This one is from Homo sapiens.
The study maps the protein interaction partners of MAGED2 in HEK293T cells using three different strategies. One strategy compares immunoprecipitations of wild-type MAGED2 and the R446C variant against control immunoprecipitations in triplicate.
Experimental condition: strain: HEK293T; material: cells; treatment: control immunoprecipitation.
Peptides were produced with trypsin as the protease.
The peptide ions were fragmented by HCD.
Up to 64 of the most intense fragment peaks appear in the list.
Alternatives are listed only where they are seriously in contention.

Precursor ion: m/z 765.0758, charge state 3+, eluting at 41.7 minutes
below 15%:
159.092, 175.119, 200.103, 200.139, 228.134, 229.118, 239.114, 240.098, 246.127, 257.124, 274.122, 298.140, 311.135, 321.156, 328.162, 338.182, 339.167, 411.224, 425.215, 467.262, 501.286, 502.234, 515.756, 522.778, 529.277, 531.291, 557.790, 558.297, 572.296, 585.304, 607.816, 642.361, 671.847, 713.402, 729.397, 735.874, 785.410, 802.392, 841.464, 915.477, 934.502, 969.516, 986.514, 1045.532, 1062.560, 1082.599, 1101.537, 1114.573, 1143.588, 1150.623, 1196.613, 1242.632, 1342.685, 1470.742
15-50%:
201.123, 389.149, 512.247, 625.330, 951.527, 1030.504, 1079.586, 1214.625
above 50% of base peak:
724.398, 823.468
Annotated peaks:
  159.09 imm W
  175.12 y1
  200.10 internal-AQ
  200.14 internal-QV-CO
  201.12 a2
  228.13 internal-QV
  229.12 b2
  246.13 internal-IC[+57.0215]-CO
  257.12 internal-QQ
  274.12 internal-IC[+57.0215]
  321.16 y2-NH3
  328.16 internal-AQQ
  338.18 y2
  389.15 b3
  425.22 y3
  467.26 y8-H2O^2
  501.29 internal-C[+57.0215]IKV
  502.23 b4
  512.25 y4
  515.76 b8^2
  529.28 internal-KVWD
  531.29 y9-H2O^2
  572.30 b9^2
  607.82 b10^2
  625.33 y5
  671.85 b11^2
  724.40 y6
  729.40 b6
  735.87 b12^2
  785.41 b13^2
  823.47 y7
  915.48 b7
  934.50 y8-NH3
  951.53 y8
  969.52 b17-H2O^2
  1030.50 b8
  1062.56 y9-NH3
  1079.59 y9
  1143.59 b9
  1150.62 y10
  1196.61 b10-H2O
  1214.63 b10
  1342.69 b11
  1470.74 b12
Best hit: DIC[+57.0215]IKVWDLAQQVVLSSYR
Conf.: 0.99
Could also be: none found
Chemical formula: C103H165N27O30S | Error: +5.2 ppm | Matched intensity: 88% | Order taken from the database: D1-I2, K5-V6